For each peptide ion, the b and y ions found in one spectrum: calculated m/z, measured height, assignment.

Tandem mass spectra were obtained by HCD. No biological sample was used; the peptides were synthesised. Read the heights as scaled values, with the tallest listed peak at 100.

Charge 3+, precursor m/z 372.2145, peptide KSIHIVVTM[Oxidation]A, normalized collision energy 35
216.134 ... 4% = b2+, 233.642 ... 17% = b4++, 237.090 ... 8% = y2+,
290.184 ... 43% = b5++, 329.218 ... 7% = b3+, 338.138 ... 3% = y3+,
339.719 ... 100% = b6++, 389.253 ... 37% = b7++, 439.777 ... 15% = b8++,
450.255 ... 10% = y8++, 466.277 ... 82% = b4+, 579.361 ... 47% = b5+,
678.430 ... 32% = b6+, 777.498 ... 9% = b7+, 878.546 ... 2% = b8+

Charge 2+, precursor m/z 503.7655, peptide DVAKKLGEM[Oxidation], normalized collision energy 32
166.053 ... 76% = y1+, 215.103 ... 83% = b2+, 286.140 ... 10% = b3+,
295.096 ... 5% = y2+, 352.117 ... 12% = y3+, 361.199 ... 11% = y6++,
396.718 ... 79% = y7++, 421.243 ... 3% = b8++, 446.252 ... 36% = y8++,
465.201 ... 23% = y4+, 542.330 ... 6% = b5+, 593.296 ... 54% = y5+,
655.414 ... 10% = b6+, 712.435 ... 5% = b7+, 721.391 ... 47% = y6+,
792.428 ... 100% = y7+, 841.478 ... 11% = b8+, 891.497 ... 1% = y8+

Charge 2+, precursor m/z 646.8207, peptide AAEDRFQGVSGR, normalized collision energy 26
143.081 ... 4% = b2+, 175.119 ... 10% = y1+, 319.172 ... 11% = y3+,
453.749 ... 100% = y8++, 475.262 ... 12% = y5+, 511.262 ... 98% = y9++,
543.252 ... 7% = b5+, 575.784 ... 2% = y10++, 603.321 ... 7% = y6+,
690.321 ... 2% = b6+, 750.389 ... 12% = y7+, 974.469 ... 16% = b9+,
1061.501 ... 4% = b10+, 1118.522 ... 9% = b11+

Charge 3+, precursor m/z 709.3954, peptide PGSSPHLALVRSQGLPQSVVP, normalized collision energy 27
116.071 ... 65% = y1+, 215.139 ... 26% = y2+, 329.146 ... 1% = b4+,
338.674 ... 1% = b7++, 558.320 ... 1% = b11++, 665.865 ... 2% = b13++,
676.341 ... 5% = b7+, 694.376 ... 5% = b14++, 747.378 ... 2% = b8+,
750.918 ... 92% = b15++, 799.444 ... 2% = b16++, 863.473 ... 21% = b17++,
906.989 ... 55% = b18++, 943.036 ... 12% = y18++, 956.524 ... 100% = b19++,
1006.058 ... 72% = b20++, 1500.828 ... 6% = b15+

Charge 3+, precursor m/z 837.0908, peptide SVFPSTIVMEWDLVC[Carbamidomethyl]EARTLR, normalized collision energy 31
175.119 ... 3% = y1+, 187.108 ... 30% = b2+, 334.176 ... 6% = b3+,
559.311 ... 9% = y9++, 616.389 ... 1% = y5+, 616.824 ... 2% = y10++,
709.864 ... 9% = y11++, 774.385 ... 14% = y12++, 839.906 ... 32% = y13++,
889.440 ... 51% = y14++, 905.462 ... 1% = y7+, 945.982 ... 17% = y15++,
996.506 ... 22% = y16++, 1040.022 ... 36% = y17++, 1088.548 ... 100% = y18++,
1117.615 ... 3% = y9+, 1162.082 ... 20% = y19++

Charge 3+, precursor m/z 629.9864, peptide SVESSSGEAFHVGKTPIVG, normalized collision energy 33
175.108 ... 14% = y2+, 187.108 ... 100% = b2+, 316.150 ... 15% = b3+,
385.245 ... 33% = y4+, 454.272 ... 6% = y9++, 486.292 ... 7% = y5+,
527.806 ... 4% = y10++, 563.324 ... 4% = y11++, 656.356 ... 13% = y13++,
671.409 ... 18% = y7+, 699.872 ... 16% = y14++, 743.388 ... 11% = y15++,
770.477 ... 11% = y8+, 786.904 ... 12% = y16++, 851.426 ... 11% = y17++,
907.536 ... 15% = y9+, 1054.604 ... 4% = y10+